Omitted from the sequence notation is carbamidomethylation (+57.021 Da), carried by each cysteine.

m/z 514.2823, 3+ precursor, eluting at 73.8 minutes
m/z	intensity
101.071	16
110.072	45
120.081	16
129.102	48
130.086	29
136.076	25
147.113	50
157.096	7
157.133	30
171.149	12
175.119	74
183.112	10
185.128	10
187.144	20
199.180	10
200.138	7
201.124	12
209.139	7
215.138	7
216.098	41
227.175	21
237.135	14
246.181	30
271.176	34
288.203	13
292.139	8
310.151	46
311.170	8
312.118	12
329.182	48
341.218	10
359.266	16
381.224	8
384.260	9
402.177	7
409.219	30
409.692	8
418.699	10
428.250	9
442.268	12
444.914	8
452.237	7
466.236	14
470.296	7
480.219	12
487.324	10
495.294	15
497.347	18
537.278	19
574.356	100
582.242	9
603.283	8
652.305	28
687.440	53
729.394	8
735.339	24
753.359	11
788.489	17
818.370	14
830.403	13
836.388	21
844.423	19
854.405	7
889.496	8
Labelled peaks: 101.071 -> immonium Q | 110.072 -> immonium H | 129.102 -> y1-H2O+ | 130.086 -> y1-NH3+ | 147.113 -> y1+ | 157.096 -> int VG | 183.112 -> int LS-H2O | 187.144 -> int TL-CO | 201.124 -> int LS | 209.139 -> int HV-CO | 215.138 -> int TL | 216.098 -> int SQ | 237.135 -> int HV | 246.181 -> y2+ | 292.139 -> b3-H2O+ | 310.151 -> b3+ | 311.170 -> int LSQ-H2O | 329.182 -> int LSQ | 341.218 -> int QIV | 359.266 -> y3+ | 381.224 -> a4+ | 409.219 -> b4+ | 418.699 -> b9-H2O++ | 428.250 -> int SQIV | 442.268 -> int LSQI | 466.236 -> b5+ | 470.296 -> y4-NH3+ | 487.324 -> y4+ | 537.278 -> b6+ | 574.356 -> y5+ | 652.305 -> b7+ | 687.440 -> y6+ | 735.339 -> b8-H2O+ | 753.359 -> b8+ | 788.489 -> y7+ | 836.388 -> b9-H2O+ | 854.405 -> b9+
Candidates, best first:
#1 ATHVGADTTLSQIVK | 0.99
Molecular formula: C66H113N19O23; Calculated mass: 1539.8257 Da; Explained intensity: 67%; Bond coverage: 12 of 14; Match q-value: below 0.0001; Source protein: Copper-transporting ATPase 1 (Atp7a, Q64430); Position in protein: 895-909; Protein's organism: Mus musculus; Measured neutral mass: 1539.825 Da; Order not shown by the fragments: A1-H3

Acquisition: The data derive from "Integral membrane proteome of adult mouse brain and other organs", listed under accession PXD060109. Sampled organism(s): Mus musculus. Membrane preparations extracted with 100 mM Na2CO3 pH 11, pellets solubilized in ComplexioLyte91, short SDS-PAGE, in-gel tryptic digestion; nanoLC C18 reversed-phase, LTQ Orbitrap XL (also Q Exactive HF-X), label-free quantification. Protein digestion was performed with trypsin.